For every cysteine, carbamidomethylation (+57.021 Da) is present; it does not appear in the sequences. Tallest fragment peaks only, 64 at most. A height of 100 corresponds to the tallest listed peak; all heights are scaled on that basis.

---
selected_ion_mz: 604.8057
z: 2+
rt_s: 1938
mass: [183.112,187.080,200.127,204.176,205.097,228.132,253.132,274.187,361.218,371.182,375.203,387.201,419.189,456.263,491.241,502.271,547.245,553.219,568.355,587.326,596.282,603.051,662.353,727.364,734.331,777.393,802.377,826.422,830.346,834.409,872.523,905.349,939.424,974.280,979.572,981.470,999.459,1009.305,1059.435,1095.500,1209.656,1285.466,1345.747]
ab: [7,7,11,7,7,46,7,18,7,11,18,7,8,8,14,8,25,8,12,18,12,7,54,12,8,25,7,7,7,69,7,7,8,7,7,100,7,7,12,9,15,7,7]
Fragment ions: 274.187 (y2 +VR), 361.218 (y3 +S), 662.353 (y6 +GPF), 777.393 (y7 +D), 834.409 (y8 +G), 981.470 (y9 +F), 491.241 (y9(2+)), 1095.500 (y10 +N), 228.132 (b2 +LN), 375.203 (b3 +F), 547.245 (b5 +GD), 587.326 (y5-H2O), 596.282 (parent-NH3(2+)), 205.097 (internal-FG)
Candidate sequences:
1. LNFGDGPFSVR | 90%
Modifications: none | Chemical formula: C55H81N15O16 | Calculated monoisotopic mass: 1207.5986 Da | Mass error: -1.4 ppm | Share of listed intensity explained: 63% | Bonds covered: 7 of 10 | Neutral mass: 1207.597 Da | Stretches of unproven order: G6-F8, V10-R11

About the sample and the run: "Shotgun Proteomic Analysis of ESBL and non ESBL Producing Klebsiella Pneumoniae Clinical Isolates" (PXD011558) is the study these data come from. Organism of origin: Klebsiella pneumoniae subsp. pneumoniae KP5-1. The peptides result from digestion with trypsin. Spectrometer: TripleTOF 5600.